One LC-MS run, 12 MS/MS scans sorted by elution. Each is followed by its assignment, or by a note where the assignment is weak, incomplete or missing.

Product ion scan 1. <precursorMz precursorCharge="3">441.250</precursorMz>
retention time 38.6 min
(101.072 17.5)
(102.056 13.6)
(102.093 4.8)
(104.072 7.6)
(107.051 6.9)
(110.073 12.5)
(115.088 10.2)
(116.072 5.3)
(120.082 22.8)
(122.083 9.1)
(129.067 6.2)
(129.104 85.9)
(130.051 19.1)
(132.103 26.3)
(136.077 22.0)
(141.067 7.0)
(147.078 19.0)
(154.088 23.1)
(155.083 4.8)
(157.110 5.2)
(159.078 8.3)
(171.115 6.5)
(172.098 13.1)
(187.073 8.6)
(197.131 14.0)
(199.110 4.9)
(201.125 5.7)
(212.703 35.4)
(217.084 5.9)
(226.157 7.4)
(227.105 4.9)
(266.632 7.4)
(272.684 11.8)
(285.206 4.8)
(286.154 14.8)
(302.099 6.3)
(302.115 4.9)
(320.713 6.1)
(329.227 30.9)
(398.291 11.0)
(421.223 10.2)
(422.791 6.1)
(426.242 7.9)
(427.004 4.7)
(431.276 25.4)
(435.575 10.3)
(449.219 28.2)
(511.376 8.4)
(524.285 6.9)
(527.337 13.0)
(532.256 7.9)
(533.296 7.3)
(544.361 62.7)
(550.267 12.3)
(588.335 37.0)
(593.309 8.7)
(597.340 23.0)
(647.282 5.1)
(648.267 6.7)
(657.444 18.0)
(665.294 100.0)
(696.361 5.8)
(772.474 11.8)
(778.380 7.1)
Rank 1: REYTDIIRKQ (confidence 99%)
Mods: none | Cleavages seen: 8 of 9 | Precursor neutral mass: 1320.728 Da
Fragment assignments: y(1) 147.078; y(3) 431.276; y(4) 544.361; y(4)(2+) 272.684; y(5) 657.444; y(5)(2+) 329.227; y(6) 772.474; b(2) 286.154; b(3) 449.219; b(4) 550.267; b(5) 665.294; b(6) 778.380; b(8)(2+) 524.285; b(9)(2+) 588.335; y(1)-18 129.067; y(1)-17 130.051; y(4)-17 527.337; y(5)-17(2+) 320.713; b(4)-18 532.256; b(4)-18(2+) 266.632; b(5)-18 647.282; b(5)-17 648.267; a(3) 421.223; precursor-17(3+) 435.575; int. TD 217.084; int. RK 285.206; int. IRK 398.291; int. IIRK 511.376; immonium Q 101.072; immonium E 102.056; immonium Y 136.077

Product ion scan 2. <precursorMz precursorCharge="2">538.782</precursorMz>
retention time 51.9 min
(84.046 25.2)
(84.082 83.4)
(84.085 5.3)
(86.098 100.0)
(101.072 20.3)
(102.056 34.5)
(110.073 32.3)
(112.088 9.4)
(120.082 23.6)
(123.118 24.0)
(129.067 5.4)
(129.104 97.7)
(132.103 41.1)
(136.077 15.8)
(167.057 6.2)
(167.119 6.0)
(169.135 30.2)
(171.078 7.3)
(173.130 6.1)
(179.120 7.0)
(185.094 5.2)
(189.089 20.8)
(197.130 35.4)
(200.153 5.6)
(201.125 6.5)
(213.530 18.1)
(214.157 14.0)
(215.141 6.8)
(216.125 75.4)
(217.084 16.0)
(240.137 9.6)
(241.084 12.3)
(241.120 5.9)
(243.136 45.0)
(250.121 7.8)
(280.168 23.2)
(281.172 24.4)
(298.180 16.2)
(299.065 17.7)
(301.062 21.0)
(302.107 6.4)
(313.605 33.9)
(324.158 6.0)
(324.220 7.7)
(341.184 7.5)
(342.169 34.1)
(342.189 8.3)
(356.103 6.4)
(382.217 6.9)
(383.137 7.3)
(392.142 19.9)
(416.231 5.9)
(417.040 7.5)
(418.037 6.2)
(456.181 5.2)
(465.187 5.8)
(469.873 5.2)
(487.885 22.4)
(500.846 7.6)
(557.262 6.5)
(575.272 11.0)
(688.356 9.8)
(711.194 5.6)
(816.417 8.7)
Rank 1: KEESTLQEL (confidence 99%)
Mods: none | Cleavages seen: 4 of 8 | Precursor neutral mass: 1075.549 Da
Fragment assignments: y(1) 132.103; b(5) 575.272; b(6) 688.356; b(7) 816.417; y(2)-18 243.136; b(2)-18 240.137; b(2)-17 241.120; b(5)-18 557.262; immonium E-18 84.046; immonium K-17 84.082; immonium L/I 86.098; immonium Q 101.072; immonium E 102.056

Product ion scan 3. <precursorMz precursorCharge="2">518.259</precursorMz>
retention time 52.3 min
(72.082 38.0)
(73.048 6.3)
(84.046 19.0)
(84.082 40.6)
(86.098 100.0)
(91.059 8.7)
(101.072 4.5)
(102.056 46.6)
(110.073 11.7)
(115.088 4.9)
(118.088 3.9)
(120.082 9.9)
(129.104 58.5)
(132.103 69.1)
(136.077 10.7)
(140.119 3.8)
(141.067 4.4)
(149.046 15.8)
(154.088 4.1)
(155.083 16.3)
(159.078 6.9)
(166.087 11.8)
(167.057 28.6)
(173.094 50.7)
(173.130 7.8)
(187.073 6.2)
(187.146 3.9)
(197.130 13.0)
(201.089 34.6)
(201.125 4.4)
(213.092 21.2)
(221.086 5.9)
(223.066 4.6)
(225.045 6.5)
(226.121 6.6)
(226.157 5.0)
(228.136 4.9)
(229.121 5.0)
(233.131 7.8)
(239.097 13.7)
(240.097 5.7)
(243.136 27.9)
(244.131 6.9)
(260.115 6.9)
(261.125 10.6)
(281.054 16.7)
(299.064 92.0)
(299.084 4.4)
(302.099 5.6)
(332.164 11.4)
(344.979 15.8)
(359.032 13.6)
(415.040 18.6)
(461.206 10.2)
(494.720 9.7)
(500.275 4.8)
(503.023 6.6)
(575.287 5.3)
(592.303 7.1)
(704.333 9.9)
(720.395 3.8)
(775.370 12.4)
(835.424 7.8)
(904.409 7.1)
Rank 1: AEDKPYAEL (confidence 99%)
Mods: none | Cleavages seen: 6 of 8 | Precursor neutral mass: 1034.503 Da
Fragment assignments: y(1) 132.103; y(5) 592.303; y(6) 720.395; y(7) 835.424; b(2) 201.089; b(6) 704.333; b(7) 775.370; b(8) 904.409; y(2)-18 243.136; a(2) 173.094; int. PYA 332.164; int. PYAE 461.206; immonium E-18 84.046; immonium K-17 84.082; immonium L/I 86.098; immonium E 102.056; immonium Y 136.077

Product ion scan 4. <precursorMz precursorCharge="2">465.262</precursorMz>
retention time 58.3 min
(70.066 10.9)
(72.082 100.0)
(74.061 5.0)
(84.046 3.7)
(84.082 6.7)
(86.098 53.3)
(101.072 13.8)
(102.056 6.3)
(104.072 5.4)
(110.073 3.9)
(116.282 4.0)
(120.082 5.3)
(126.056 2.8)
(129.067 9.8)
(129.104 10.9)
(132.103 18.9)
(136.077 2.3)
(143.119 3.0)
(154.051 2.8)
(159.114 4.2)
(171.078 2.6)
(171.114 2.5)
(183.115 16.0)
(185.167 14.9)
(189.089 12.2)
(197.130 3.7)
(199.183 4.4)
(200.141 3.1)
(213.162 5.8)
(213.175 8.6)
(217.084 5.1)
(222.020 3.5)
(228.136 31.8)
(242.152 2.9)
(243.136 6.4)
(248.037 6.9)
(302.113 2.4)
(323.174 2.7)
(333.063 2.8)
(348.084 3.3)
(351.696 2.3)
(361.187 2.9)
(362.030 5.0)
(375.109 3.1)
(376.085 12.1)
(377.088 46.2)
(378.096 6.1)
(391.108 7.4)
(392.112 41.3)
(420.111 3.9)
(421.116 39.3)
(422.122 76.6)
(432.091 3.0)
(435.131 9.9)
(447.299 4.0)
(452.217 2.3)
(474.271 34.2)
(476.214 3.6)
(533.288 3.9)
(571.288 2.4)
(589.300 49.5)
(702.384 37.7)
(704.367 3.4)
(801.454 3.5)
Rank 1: GAVLDGREL (confidence 99%)
Mods: none | Cleavages seen: 5 of 8 | Precursor neutral mass: 928.509 Da
Fragment assignments: y(1) 132.103; y(4) 474.271; y(5) 589.300; y(6) 702.384; y(6)(2+) 351.696; y(7) 801.454; b(2) 129.067; b(3) 228.136; y(2)-18 243.136; y(5)-18 571.288; a(2) 101.072; a(3) 200.141; int. AV-28 143.119; int. AV 171.114; int. VL-28 185.167; int. VL 213.162; immonium V 72.082; immonium E-18 84.046; immonium L/I 86.098; immonium E 102.056

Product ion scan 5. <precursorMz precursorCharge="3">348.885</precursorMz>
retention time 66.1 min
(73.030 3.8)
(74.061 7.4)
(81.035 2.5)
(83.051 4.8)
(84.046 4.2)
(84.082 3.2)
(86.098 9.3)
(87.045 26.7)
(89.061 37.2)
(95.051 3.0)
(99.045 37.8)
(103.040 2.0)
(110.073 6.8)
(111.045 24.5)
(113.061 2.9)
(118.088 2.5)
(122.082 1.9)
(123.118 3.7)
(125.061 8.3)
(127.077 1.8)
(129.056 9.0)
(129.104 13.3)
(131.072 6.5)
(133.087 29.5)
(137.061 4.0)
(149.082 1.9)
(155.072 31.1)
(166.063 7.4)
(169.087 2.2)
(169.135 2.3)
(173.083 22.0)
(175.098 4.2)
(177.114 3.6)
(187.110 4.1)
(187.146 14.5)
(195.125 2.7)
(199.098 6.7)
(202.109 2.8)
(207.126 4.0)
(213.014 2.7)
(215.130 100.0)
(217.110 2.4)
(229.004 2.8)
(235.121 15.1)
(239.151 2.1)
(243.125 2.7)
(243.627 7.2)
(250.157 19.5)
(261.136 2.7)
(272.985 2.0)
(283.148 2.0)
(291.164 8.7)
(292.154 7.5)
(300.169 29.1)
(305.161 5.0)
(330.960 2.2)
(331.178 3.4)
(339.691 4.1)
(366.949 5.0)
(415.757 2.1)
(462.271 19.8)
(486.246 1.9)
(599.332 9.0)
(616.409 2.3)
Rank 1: TIDVKELKV (confidence 75%); alternatively TLVDKDLLK (confidence 5%)
Precursor neutral mass: 1043.633 Da
Fragment assignments (best match): y(1) 118.088; y(5) 616.409; y(7)(2+) 415.757; a(1) 74.061; a(2) 187.146; immonium E-18 84.046; immonium K-17 84.082; immonium L/I 86.098

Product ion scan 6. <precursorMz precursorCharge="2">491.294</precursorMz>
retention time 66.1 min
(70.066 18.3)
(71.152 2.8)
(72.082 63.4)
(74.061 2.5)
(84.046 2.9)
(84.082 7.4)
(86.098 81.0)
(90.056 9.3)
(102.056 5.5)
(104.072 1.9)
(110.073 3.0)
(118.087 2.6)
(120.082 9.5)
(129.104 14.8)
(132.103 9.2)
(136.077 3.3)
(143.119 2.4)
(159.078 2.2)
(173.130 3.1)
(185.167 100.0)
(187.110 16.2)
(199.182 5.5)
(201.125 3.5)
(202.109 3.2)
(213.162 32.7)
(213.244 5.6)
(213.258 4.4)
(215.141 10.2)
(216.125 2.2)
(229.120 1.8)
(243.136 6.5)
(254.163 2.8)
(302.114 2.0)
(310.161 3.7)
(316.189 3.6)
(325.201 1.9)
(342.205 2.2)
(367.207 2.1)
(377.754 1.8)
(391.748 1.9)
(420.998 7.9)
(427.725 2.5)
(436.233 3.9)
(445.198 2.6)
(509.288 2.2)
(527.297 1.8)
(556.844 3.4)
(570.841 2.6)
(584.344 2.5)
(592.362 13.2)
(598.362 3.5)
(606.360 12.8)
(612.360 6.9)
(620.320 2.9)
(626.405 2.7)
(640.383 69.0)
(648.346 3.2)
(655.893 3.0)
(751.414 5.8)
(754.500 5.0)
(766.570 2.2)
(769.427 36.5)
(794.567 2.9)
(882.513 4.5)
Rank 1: VIEPRAPSL (confidence 99%)
Mods: none | Cleavages seen: 5 of 8 | Precursor neutral mass: 980.573 Da
Fragment assignments: y(1) 132.103; y(3) 316.189; y(6) 640.383; y(7) 769.427; y(8) 882.513; b(2) 213.162; b(3) 342.205; y(2)-18 201.125; y(7)-18 751.414; a(2) 185.167; int. IE-28 215.141; int. IE 243.136; int. PR 254.163; int. PRA 325.201; int. PRAPS 509.288; immonium P 70.066; immonium V 72.082; immonium E-18 84.046; immonium L/I 86.098; immonium E 102.056

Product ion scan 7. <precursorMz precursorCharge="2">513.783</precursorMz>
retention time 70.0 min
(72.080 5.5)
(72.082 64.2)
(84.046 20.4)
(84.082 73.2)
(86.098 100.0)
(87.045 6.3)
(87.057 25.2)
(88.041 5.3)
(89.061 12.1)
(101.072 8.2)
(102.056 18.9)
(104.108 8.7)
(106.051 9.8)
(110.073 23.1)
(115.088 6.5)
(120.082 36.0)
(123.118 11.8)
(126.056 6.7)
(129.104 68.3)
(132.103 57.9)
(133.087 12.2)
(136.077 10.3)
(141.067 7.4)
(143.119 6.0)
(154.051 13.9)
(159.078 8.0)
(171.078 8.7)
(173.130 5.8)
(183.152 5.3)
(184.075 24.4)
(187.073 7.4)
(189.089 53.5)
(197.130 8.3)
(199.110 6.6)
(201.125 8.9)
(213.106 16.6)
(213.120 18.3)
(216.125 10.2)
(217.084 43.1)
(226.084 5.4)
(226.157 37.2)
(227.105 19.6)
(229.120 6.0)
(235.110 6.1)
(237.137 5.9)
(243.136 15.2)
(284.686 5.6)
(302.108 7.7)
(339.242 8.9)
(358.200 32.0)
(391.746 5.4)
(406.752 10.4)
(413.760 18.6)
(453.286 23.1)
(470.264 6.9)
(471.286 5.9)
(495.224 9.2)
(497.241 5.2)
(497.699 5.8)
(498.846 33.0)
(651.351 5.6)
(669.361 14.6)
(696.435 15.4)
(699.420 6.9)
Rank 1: SENPKLPEL (confidence 99%)
Mods: none | Cleavages seen: 6 of 8 | Precursor neutral mass: 1025.551 Da
Fragment assignments: y(1) 132.103; y(3) 358.200; y(4) 471.286; y(6) 696.435; y(8)(2+) 470.264; b(2) 217.084; b(6) 669.361; y(2)-18 243.136; b(6)-18 651.351; a(2) 189.089; int. PKL 339.242; int. NPKL 453.286; immonium E-18 84.046; immonium K-17 84.082; immonium L/I 86.098; immonium N 87.057; immonium E 102.056

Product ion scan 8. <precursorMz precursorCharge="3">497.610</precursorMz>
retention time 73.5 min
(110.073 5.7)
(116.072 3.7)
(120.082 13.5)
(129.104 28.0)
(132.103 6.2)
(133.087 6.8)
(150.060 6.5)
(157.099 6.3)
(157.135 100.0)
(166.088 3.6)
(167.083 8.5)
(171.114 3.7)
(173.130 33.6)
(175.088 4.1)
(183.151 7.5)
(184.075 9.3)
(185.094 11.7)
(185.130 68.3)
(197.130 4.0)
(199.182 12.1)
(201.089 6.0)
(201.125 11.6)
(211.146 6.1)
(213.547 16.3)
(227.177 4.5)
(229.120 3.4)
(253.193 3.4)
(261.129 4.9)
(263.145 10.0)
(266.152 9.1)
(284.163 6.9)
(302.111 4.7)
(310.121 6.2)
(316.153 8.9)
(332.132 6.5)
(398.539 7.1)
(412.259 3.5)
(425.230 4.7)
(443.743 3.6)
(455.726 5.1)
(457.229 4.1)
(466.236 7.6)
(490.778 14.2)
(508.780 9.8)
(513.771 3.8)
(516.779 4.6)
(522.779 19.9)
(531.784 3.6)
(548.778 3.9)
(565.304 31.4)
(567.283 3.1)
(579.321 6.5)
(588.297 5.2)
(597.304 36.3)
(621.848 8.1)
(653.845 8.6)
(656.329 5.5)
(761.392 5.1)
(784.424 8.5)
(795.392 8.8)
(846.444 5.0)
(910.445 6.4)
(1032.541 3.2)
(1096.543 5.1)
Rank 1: ALLPSVKEDKM[+15.9949]LM (confidence 98%)
Mods: oxidation on M11 | Cleavages seen: 6 of 12 | Precursor neutral mass: 1489.808 Da
Fragment assignments: y(1) 150.060; y(2) 263.145; y(7) 910.445; y(7)(2+) 455.726; y(9) 1096.543; y(9)(2+) 548.778; y(10)(2+) 597.304; y(10)(3+) 398.539; y(11)(2+) 653.845; b(2) 185.130; y(4)-17(2+) 261.129; y(7)-64 846.444; y(9)-64 1032.541; y(9)-64(2+) 516.779; y(10)-64(2+) 565.304; y(10)-18(2+) 588.297; y(11)-64(2+) 621.848; a(2) 157.135; int. PSV-18 266.152; int. PSV 284.163; int. PSVK 412.259; int. PSVKED 656.329

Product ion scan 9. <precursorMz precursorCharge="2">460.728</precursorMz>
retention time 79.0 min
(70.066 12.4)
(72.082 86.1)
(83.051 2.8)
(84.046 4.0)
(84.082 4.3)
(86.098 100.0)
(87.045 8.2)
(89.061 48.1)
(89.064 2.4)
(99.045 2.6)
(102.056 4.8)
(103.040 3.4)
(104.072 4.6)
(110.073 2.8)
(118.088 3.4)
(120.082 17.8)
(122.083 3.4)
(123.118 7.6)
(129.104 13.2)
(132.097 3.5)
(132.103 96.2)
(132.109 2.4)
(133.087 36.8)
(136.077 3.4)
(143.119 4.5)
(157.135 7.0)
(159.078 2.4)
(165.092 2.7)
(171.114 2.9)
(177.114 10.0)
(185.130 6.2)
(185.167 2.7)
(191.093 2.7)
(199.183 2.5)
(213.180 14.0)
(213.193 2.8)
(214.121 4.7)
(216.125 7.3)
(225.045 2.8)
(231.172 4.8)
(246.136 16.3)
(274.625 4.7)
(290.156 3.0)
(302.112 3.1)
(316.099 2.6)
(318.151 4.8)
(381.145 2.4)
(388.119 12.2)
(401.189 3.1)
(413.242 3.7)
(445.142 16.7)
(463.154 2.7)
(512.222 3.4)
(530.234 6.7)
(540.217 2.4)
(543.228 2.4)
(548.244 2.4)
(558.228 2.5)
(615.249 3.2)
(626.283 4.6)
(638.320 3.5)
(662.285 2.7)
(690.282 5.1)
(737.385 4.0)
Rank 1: EEM[+15.9949]GIGGVL (confidence 90%)
Mods: oxidation on M3 | Cleavages seen: 3 of 8 | Precursor neutral mass: 919.441 Da
Fragment assignments: y(1) 132.103; y(2) 231.172; b(4) 463.154; b(7) 690.282; b(3)-18 388.119; b(4)-18 445.142; b(5)-18 558.228; b(6)-18 615.249; b(7)-64 626.283; a(1) 102.056; a(7) 662.285; int. GI-28 143.119; int. GI 171.114; int. GGV 214.121; int. M[+15.9949]GI 318.151; immonium V 72.082; immonium E-18 84.046; immonium L/I 86.098

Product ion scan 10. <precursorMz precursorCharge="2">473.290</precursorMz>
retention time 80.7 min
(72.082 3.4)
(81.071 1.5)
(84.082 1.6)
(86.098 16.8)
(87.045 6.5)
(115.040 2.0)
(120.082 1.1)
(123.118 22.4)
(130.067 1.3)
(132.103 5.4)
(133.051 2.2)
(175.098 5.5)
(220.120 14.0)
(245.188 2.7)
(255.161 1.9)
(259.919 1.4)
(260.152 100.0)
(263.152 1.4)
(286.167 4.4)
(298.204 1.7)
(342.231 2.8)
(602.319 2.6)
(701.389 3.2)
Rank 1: KESSGLVLL (confidence 90%)
Mods: none | Cleavages seen: 3 of 8 | Precursor neutral mass: 944.565 Da
Fragment assignments: y(1) 132.103; y(2) 245.188; b(6) 602.319; b(7) 701.389; immonium V 72.082; immonium K-17 84.082; immonium L/I 86.098

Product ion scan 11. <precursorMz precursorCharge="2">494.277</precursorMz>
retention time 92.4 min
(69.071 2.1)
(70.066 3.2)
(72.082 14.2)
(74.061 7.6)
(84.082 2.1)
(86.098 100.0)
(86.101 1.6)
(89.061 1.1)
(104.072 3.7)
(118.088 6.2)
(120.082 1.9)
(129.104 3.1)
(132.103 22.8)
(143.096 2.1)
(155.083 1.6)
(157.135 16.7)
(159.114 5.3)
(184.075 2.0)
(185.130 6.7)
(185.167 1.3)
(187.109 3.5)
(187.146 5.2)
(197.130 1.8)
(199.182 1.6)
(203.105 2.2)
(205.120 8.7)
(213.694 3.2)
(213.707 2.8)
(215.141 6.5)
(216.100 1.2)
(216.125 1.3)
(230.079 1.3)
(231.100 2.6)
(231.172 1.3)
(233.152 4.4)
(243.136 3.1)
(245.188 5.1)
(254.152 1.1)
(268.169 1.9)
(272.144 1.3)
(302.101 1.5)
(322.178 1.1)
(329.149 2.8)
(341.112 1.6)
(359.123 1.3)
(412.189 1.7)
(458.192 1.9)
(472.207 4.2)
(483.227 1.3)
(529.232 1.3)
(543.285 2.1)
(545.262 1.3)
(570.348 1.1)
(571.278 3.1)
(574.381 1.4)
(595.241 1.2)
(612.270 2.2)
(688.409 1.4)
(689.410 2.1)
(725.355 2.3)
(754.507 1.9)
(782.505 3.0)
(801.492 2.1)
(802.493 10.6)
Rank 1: IENDVATIL (confidence 99%)
Mods: none | Cleavages seen: 5 of 8 | Precursor neutral mass: 986.539 Da
Fragment assignments: y(1) 132.103; y(2) 245.188; b(2) 243.136; b(4) 472.207; b(5) 571.278; b(7)-18 725.355; a(2) 215.141; a(5) 543.285; int. ND 230.079; int. NDV 329.149; int. END-18 341.112; int. END 359.123; int. ENDV 458.192; immonium V 72.082; immonium T 74.061; immonium L/I 86.098

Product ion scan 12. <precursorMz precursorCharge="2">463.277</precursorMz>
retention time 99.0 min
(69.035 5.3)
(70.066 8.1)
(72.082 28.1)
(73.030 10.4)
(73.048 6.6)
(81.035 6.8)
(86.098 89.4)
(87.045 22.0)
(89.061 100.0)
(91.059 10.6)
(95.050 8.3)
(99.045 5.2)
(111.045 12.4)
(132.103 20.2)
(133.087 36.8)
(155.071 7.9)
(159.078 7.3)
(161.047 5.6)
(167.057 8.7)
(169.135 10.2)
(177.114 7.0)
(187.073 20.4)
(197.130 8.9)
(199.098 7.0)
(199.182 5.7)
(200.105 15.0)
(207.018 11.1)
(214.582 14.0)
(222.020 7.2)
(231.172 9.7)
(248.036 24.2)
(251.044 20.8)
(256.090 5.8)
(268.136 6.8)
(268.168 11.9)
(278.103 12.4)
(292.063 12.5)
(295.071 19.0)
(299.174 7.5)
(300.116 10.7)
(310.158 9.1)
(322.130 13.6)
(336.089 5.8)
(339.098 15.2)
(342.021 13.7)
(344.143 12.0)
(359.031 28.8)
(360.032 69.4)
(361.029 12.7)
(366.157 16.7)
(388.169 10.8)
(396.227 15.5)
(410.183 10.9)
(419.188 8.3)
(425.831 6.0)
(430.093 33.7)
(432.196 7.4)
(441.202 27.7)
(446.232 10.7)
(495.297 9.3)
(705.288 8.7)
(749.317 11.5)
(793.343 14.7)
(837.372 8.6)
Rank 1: GEIPVAQVL (confidence 90%)
Mods: none | Cleavages seen: 3 of 8 | Precursor neutral mass: 924.539 Da
Fragment assignments: y(1) 132.103; y(2) 231.172; b(2) 187.073; a(2) 159.078; immonium P 70.066; immonium V 72.082; immonium L/I 86.098

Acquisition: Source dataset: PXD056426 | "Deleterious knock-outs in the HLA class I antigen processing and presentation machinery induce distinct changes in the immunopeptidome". organism=Homo sapiens. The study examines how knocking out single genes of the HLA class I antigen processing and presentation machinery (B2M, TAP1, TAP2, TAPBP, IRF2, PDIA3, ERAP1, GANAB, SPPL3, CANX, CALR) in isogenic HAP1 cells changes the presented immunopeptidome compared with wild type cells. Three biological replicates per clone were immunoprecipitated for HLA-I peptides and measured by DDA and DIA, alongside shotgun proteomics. Sample details: strain: HAP1; material: cultured cells; extract: HLA class I immunopeptides (W6/32 immunoprecipitation). Which protease was used? None; the peptides were measured undigested. The measurements used Q Exactive HF as the mass spectrometer and HCD for fragmentation.